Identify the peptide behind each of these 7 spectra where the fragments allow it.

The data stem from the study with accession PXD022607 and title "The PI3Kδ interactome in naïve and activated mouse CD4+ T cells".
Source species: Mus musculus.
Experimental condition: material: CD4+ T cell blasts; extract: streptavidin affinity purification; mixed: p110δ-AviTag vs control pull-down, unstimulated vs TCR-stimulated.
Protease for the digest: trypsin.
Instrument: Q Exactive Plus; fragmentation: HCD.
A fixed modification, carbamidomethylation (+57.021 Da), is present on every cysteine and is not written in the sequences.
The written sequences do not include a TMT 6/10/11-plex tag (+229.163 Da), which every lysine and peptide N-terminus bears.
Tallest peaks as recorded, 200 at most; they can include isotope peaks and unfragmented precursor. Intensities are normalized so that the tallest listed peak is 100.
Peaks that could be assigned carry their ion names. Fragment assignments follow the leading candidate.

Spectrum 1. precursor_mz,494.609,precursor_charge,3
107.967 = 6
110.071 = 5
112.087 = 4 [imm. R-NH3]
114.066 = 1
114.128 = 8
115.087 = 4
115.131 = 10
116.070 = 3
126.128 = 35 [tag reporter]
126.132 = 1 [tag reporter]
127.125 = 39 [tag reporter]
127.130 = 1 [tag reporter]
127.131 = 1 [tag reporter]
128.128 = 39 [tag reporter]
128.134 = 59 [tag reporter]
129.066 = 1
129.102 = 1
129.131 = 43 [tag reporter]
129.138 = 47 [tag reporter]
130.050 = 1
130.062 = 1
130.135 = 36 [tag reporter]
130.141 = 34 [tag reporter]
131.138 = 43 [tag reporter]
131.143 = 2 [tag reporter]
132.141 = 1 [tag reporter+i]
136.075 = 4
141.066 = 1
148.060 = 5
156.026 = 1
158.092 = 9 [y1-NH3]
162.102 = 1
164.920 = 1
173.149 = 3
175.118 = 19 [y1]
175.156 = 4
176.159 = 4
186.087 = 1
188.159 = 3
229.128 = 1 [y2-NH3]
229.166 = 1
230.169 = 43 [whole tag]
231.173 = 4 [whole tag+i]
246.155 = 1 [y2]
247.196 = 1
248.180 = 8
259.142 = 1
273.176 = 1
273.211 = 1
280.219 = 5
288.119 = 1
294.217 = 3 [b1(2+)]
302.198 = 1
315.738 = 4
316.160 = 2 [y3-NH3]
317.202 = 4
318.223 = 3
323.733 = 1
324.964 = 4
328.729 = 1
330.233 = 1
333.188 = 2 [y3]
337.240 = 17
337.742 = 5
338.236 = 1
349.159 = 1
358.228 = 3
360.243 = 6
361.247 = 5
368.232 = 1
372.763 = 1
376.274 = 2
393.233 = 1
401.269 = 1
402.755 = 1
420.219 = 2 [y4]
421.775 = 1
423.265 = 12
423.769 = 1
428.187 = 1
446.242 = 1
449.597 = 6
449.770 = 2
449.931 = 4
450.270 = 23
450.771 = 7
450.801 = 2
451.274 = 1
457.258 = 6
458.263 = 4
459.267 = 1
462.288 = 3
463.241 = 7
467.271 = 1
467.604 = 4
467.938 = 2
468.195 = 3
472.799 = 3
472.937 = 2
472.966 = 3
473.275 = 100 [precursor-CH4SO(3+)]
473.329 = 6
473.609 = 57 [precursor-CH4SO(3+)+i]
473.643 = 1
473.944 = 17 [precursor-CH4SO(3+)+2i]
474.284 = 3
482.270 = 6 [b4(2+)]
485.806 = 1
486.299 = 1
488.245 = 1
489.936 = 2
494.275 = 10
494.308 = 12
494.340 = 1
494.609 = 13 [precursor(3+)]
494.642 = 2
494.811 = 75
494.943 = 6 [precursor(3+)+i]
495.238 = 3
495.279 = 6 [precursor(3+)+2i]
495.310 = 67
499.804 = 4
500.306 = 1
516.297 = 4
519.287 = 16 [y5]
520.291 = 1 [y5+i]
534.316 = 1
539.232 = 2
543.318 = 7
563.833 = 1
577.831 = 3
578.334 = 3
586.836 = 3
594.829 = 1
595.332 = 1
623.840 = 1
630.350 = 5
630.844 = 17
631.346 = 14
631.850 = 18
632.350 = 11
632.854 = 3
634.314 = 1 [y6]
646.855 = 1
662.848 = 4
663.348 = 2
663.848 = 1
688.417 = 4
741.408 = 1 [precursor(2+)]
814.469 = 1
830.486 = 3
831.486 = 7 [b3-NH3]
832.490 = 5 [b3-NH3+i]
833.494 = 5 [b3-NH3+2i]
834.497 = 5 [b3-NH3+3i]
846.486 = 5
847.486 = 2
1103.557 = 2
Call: KNM(ox)DVSSAR
P(correct): 90%
Mods: oxidation on M3 | Intensity explained: 56% | Cleavages seen: 7 of 8 | Precursor neutral mass: 1480.805 Da

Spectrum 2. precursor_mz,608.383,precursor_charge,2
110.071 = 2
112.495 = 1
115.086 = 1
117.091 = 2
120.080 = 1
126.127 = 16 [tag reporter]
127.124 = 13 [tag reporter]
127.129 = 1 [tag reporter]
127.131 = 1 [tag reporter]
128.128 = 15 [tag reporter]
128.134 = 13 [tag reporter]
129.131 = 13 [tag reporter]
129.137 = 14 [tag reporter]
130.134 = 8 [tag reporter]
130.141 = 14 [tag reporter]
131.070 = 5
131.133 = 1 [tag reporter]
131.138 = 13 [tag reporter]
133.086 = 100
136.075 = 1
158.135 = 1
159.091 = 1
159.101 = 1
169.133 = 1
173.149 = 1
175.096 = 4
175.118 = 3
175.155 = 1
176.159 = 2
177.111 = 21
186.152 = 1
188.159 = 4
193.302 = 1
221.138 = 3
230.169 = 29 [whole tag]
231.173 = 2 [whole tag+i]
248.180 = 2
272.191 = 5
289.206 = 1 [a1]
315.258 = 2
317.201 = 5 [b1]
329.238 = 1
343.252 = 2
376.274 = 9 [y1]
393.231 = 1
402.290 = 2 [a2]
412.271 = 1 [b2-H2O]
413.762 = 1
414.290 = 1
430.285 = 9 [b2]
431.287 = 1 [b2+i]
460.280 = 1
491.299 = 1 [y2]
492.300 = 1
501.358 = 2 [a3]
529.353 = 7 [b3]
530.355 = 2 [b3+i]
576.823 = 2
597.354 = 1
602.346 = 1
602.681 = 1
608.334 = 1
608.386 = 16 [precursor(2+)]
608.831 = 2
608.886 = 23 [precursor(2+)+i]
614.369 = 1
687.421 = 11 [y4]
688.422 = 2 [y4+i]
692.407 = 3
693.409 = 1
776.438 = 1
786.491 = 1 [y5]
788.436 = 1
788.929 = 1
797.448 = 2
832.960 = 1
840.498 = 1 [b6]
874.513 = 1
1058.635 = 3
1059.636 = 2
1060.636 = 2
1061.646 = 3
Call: SLVPVDK
P(correct): 55%
Runners-up: another sequence or form, probability 45%
Precursor neutral mass: 1214.751 Da

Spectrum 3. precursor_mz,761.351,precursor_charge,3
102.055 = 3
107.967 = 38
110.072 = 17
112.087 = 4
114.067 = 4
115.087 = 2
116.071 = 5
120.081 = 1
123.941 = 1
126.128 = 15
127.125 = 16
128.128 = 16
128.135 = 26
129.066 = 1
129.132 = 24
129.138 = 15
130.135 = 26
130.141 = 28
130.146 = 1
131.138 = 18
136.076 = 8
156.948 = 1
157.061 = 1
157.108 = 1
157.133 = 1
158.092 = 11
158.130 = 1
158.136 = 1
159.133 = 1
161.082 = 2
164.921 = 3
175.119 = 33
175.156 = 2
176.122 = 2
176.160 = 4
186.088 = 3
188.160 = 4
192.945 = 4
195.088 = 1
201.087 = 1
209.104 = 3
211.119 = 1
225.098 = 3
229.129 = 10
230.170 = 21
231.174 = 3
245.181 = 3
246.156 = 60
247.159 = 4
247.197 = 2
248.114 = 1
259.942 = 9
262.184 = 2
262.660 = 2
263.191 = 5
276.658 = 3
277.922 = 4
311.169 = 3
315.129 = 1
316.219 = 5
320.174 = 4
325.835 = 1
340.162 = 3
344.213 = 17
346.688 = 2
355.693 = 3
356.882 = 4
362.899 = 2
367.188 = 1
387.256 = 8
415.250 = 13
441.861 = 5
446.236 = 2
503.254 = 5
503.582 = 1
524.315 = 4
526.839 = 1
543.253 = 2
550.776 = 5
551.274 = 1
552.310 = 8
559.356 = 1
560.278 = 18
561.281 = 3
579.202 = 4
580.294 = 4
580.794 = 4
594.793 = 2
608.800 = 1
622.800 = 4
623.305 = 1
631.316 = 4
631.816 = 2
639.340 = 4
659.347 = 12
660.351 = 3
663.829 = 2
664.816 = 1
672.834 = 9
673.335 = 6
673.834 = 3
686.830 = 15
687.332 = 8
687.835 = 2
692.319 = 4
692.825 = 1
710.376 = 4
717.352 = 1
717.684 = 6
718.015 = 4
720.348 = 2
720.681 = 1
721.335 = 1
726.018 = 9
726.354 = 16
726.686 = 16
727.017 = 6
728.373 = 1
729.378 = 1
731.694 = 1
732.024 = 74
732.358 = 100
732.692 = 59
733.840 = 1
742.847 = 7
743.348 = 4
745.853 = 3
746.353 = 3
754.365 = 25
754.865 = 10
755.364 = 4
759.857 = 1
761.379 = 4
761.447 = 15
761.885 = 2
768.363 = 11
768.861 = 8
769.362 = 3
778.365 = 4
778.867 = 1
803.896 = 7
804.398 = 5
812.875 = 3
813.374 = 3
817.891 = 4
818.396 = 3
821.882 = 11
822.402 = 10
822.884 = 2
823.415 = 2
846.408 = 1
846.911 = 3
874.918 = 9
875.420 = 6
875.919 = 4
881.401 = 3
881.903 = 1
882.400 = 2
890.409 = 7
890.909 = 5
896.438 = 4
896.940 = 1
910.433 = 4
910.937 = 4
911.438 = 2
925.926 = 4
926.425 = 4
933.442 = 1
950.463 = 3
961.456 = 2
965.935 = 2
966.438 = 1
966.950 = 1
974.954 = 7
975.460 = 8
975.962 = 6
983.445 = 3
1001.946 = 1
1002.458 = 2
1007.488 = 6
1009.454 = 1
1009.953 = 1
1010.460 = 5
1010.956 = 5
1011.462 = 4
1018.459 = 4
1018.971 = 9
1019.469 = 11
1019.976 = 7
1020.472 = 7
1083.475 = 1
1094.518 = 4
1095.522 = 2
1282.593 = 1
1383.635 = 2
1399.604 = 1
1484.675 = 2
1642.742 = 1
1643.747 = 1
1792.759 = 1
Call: unidentified
Precursor neutral mass: 2281.031 Da

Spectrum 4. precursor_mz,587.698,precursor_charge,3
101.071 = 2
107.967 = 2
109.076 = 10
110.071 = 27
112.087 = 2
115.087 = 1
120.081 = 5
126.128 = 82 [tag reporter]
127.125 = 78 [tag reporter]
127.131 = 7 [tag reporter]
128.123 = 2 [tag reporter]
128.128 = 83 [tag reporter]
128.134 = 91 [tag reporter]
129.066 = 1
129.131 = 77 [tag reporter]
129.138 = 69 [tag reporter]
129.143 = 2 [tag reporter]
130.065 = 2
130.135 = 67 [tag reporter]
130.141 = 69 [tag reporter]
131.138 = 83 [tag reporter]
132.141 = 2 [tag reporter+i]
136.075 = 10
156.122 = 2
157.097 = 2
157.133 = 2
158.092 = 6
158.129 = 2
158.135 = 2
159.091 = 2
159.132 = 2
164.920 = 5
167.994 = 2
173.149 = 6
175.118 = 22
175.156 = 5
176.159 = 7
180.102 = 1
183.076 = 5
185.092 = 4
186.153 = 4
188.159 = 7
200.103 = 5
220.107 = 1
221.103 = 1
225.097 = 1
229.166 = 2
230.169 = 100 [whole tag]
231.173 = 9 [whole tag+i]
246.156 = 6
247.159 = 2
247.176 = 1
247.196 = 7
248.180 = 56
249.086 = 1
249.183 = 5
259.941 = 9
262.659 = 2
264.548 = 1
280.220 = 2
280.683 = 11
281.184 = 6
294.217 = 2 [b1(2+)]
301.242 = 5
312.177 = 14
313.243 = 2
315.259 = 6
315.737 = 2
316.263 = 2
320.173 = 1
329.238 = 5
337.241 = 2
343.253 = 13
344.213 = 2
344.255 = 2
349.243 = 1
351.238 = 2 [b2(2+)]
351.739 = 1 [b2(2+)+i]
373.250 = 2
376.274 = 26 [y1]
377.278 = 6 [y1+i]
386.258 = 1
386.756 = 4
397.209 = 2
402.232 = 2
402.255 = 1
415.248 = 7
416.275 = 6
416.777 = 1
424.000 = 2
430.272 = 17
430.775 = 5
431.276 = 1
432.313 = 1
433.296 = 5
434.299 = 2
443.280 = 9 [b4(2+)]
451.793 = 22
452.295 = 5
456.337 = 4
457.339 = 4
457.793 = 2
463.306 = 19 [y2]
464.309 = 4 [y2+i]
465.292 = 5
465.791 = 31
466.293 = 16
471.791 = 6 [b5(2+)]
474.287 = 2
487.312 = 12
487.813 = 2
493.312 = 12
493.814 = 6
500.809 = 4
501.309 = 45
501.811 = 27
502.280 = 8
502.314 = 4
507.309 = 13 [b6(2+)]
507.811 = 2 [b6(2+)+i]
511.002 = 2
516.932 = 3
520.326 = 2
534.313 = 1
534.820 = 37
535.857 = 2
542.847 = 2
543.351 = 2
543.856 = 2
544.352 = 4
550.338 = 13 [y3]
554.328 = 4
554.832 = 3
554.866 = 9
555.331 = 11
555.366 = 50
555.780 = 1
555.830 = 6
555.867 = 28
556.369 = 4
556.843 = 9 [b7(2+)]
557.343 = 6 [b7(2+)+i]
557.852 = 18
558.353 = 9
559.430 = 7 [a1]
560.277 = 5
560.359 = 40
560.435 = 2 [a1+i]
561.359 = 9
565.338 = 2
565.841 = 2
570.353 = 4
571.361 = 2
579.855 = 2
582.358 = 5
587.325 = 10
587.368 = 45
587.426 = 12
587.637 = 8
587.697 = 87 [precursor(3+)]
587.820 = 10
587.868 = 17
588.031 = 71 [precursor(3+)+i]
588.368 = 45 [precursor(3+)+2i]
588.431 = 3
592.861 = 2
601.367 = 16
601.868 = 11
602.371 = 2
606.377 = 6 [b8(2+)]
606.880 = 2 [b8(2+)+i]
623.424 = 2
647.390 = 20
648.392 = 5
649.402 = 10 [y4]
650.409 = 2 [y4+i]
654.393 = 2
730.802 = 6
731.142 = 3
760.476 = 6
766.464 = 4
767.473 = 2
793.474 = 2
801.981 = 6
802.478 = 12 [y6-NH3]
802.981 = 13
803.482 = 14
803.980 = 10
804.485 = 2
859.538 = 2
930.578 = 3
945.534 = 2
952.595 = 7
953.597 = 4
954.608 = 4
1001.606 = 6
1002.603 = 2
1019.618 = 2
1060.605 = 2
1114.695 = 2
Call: KNPSGAVVSSK
P(correct): 90%
Mods: only the fixed ones | Intensity explained: 51% | Cleavages seen: 9 of 10 | Precursor neutral mass: 1760.072 Da

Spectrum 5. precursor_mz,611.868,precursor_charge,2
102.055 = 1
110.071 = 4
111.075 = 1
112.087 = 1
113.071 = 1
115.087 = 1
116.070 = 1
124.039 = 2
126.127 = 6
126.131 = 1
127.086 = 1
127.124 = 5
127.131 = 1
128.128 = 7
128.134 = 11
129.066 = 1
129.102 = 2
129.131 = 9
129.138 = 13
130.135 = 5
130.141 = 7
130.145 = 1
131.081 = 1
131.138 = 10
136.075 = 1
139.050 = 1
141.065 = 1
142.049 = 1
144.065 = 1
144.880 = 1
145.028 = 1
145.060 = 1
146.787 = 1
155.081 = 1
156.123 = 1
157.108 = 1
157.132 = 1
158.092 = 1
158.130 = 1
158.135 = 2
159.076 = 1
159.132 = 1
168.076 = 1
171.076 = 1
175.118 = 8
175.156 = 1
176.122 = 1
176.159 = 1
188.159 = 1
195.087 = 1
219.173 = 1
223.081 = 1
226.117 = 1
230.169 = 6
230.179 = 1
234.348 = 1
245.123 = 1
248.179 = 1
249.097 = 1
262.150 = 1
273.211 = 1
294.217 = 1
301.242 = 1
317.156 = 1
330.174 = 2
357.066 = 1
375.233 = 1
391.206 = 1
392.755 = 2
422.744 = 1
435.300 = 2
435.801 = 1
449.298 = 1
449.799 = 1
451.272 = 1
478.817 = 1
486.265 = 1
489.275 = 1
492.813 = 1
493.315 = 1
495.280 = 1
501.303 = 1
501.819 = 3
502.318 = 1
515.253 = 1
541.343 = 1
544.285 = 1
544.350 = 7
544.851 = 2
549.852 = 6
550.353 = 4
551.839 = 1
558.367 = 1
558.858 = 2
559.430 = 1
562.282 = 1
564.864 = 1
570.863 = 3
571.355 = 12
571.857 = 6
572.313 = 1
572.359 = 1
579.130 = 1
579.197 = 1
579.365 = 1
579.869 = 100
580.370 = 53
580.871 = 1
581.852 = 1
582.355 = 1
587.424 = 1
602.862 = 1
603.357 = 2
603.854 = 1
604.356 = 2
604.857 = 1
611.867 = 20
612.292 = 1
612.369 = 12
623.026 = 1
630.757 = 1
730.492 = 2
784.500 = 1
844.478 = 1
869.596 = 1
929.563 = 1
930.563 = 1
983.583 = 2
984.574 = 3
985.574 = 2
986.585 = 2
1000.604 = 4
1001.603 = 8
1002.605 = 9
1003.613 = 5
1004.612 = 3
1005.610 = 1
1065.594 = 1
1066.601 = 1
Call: no confident match
Precursor neutral mass: 1221.721 Da

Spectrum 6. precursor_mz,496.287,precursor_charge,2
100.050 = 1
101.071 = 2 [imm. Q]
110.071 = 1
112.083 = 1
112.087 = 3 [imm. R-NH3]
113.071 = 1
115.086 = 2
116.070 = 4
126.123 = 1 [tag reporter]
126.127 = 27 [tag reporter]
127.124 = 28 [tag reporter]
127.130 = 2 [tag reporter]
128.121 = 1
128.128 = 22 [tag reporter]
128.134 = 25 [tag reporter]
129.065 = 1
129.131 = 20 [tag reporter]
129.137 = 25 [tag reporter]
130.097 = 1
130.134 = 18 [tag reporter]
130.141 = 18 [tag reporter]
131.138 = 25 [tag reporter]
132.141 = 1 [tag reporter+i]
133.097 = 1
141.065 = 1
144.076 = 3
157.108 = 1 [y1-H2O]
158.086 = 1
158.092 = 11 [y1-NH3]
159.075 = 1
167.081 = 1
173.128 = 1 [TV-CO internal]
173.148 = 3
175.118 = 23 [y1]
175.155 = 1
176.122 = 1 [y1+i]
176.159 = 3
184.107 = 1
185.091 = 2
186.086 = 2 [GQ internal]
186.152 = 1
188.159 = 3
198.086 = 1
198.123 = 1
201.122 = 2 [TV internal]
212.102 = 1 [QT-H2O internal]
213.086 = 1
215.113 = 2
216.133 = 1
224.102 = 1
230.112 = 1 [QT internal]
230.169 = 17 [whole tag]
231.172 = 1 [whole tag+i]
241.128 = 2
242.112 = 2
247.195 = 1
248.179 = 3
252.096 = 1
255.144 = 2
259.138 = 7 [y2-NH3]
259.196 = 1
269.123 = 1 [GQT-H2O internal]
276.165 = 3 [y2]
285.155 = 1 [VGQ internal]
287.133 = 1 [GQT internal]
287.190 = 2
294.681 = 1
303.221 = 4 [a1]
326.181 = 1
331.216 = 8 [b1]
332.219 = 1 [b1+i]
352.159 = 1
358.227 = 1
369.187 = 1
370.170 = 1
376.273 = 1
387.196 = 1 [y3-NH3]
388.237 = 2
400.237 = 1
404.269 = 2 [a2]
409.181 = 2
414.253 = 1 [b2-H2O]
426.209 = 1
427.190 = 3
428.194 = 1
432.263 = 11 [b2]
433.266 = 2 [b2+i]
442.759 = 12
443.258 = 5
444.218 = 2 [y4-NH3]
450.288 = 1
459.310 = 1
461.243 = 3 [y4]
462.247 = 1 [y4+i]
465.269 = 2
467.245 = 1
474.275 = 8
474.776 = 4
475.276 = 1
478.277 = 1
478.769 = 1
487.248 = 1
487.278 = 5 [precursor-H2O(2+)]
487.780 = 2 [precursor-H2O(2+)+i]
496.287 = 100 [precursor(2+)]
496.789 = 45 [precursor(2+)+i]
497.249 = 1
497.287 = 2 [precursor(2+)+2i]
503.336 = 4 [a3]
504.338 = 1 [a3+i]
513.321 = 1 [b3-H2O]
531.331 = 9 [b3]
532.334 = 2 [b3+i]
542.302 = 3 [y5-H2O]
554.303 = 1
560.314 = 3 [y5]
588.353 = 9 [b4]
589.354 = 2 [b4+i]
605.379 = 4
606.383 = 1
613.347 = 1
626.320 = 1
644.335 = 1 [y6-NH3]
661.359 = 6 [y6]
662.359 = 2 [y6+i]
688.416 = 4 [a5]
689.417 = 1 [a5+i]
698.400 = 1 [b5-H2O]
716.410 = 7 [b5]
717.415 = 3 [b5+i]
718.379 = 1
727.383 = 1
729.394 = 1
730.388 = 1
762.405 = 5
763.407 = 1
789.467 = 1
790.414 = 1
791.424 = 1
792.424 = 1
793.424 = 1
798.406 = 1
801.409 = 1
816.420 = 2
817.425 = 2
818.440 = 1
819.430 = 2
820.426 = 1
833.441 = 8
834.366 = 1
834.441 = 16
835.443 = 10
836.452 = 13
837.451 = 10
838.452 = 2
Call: TTVGQTR
P(correct): 90%
Mods: only the fixed ones | Intensity explained: 74% | Cleavages seen: 6 of 6 | Precursor neutral mass: 990.559 Da

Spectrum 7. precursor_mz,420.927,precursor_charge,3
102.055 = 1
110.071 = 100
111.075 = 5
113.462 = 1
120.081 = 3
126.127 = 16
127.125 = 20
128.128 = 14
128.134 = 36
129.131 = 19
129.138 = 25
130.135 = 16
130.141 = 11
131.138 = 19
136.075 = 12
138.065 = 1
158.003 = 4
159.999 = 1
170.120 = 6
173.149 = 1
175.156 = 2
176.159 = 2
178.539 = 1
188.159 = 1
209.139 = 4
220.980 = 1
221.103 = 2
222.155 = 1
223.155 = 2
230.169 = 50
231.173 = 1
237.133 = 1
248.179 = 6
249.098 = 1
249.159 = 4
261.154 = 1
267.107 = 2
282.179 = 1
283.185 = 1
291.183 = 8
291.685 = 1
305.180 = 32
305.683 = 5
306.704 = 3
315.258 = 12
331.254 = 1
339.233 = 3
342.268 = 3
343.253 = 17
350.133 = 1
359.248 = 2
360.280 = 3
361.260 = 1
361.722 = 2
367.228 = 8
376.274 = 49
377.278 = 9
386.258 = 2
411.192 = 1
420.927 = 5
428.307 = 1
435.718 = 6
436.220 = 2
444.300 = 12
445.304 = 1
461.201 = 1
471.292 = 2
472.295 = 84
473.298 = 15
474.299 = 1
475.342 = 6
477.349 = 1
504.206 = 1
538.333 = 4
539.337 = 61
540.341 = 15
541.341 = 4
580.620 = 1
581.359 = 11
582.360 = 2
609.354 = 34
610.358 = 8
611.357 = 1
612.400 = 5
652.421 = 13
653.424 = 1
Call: none found
Precursor neutral mass: 1259.759 Da